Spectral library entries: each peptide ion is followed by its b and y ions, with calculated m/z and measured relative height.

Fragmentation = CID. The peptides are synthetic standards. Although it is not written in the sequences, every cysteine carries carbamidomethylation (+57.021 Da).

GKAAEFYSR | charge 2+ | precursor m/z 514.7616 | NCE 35
[175.119,200] <y1>
[186.124,2500] <b2>
[257.161,900] <b3>
[262.151,500] <y2>
[328.198,800] <b4>
[422.203,200] <y7++>
[425.214,1100] <y3>
[457.241,1300] <b5>
[486.251,800] <y8++>
[572.283,3201] <y4>
[604.309,500] <b6>
[701.325,3301] <y5>
[767.372,300] <b7>
[772.362,5000] <y6>
[843.400,10000] <y7>
[854.404,200] <b8>

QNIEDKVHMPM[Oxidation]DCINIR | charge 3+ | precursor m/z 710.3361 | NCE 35
[243.109,263] <b2>
[288.203,263] <y2>
[338.184,263] <y5++>
[356.193,263] <b3>
[395.697,132] <y6++>
[402.246,395] <y3>
[469.215,263] <y7++>
[485.235,1053] <b4>
[515.330,395] <y4>
[517.742,10000] <y8++>
[548.266,658] <b9++>
[583.262,4080] <y9++>
[596.793,658] <b10++>
[600.262,395] <b5>
[651.791,1710] <y10++>
[670.310,395] <b11++>
[675.361,2500] <y5>
[701.325,4080] <y11++>
[727.824,263] <b12++>
[728.357,263] <b6>
[765.373,4080] <y12++>
[790.388,921] <y6>
[807.839,132] <b13++>
[822.886,2500] <y13++>
[864.381,132] <b14++>
[887.408,2368] <y14++>
[921.403,263] <b15++>
[937.423,395] <y7>
[943.950,3948] <y15++>
[964.485,395] <b8>
[977.945,921] <b16++>
[1000.971,263] <y16++>
[1034.476,4211] <y8>
[1095.525,658] <b9>
[1165.516,658] <y9>

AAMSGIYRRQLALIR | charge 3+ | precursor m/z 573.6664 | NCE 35
[175.119,1305] <y1>
[274.122,217] <b3>
[288.203,217] <y2>
[361.154,217] <b4>
[401.287,652] <y3>
[435.288,1957] <y7++>
[472.324,1087] <y4>
[503.766,3696] <b9++>
[513.338,435] <y8++>
[531.260,435] <b6>
[567.795,652] <b10++>
[585.408,1087] <y5>
[594.870,435] <y9++>
[624.338,435] <b11++>
[651.412,435] <y10++>
[659.856,1305] <b12++>
[679.923,1305] <y11++>
[694.323,1957] <b7>
[713.467,2610] <y6>
[716.398,8262] <b13++>
[723.439,3044] <y12++>
[772.940,10000] <b14++>
[788.959,2391] <y13++>
[824.477,435] <y14++>
[850.424,435] <b8>

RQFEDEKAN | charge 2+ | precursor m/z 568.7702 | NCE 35
[204.098,600] <y2>
[332.193,900] <y3>
[426.690,400] <y7++>
[432.235,600] <b3>
[461.235,2300] <y4>
[467.225,1500] <b7++>
[490.720,2800] <y8++>
[502.743,10000] <b8++>
[561.278,6802] <b4>
[576.262,100] <y5>
[676.305,7202] <b5>
[805.348,5000] <b6>
[933.442,3201] <b7>
[980.432,200] <y8>

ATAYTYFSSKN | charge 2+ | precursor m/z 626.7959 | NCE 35
[244.129,100] <b3>
[261.156,200] <y2>
[348.188,300] <y3>
[407.193,400] <b4>
[435.220,800] <y4>
[505.235,300] <y8++>
[508.240,500] <b5>
[540.753,700] <y9++>
[560.769,900] <b10++>
[582.288,9600] <y5>
[591.277,1801] <y10++>
[671.304,800] <b6>
[745.352,1100] <y6>
[818.372,700] <b7>
[846.399,10000] <y7>
[905.404,400] <b8>
[992.436,1200] <b9>
[1009.463,900] <y8>
[1080.500,800] <y9>
[1120.531,2700] <b10>

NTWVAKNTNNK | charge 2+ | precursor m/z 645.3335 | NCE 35
[216.098,600] <b2>
[261.156,400] <y2>
[375.199,500] <y3>
[402.177,3799] <b3>
[444.749,500] <y8++>
[458.238,400] <b8++>
[476.246,1000] <y4>
[501.246,1400] <b4>
[515.259,100] <b9++>
[537.788,8999] <y9++>
[572.283,1100] <b5>
[588.312,2900] <y10++>
[590.289,3301] <y5>
[700.378,600] <b6>
[718.384,3501] <y6>
[789.421,10000] <y7>
[814.421,700] <b7>
[888.490,7002] <y8>
[915.468,400] <b8>
[1029.511,800] <b9>
[1074.569,2500] <y9>
[1143.554,700] <b10>